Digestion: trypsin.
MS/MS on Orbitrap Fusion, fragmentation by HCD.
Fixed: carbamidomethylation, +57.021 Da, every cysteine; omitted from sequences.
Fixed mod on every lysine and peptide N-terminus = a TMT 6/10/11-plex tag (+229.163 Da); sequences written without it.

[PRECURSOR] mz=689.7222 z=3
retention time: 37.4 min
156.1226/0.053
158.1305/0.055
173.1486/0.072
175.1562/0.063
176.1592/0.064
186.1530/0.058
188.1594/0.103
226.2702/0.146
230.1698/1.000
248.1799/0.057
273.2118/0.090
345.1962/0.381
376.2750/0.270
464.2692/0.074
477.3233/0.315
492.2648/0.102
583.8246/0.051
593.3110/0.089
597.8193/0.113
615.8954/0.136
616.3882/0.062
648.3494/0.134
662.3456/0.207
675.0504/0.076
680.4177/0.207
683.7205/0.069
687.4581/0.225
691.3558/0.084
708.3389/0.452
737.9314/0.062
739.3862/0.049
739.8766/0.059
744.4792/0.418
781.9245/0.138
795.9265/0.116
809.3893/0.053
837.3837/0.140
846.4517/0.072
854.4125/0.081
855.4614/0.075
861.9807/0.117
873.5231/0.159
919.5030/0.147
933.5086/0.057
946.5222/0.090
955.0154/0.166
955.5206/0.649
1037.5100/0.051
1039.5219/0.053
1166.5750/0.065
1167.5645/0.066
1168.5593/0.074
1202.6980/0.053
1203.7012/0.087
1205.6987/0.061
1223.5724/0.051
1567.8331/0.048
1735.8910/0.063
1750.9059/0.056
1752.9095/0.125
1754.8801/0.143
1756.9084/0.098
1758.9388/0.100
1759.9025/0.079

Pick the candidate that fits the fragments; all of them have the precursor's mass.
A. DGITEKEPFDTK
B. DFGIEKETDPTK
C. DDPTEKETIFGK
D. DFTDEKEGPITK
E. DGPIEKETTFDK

(D)
b and y ions that find a matching peak: 6 for A, 8 for B, 4 for C, 19 for D and 4 for E.

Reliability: 0.99
Annotated peaks:
230.17	whole tag
708.34	b4
744.48	y5
345.20	b1
477.32	y2
376.28	y1
687.46	y4
680.42	y8^2
662.35	b7^2
873.52	y6
837.38	b5
615.90	y7^2
861.98	y11^2
795.93	b10^2
597.82	b6^2
492.26	b2
593.31	b3
464.27	a2
846.45	b11^2
683.72	parent-H2O^3
737.93	y9^2
809.39	a5
739.39	b9^2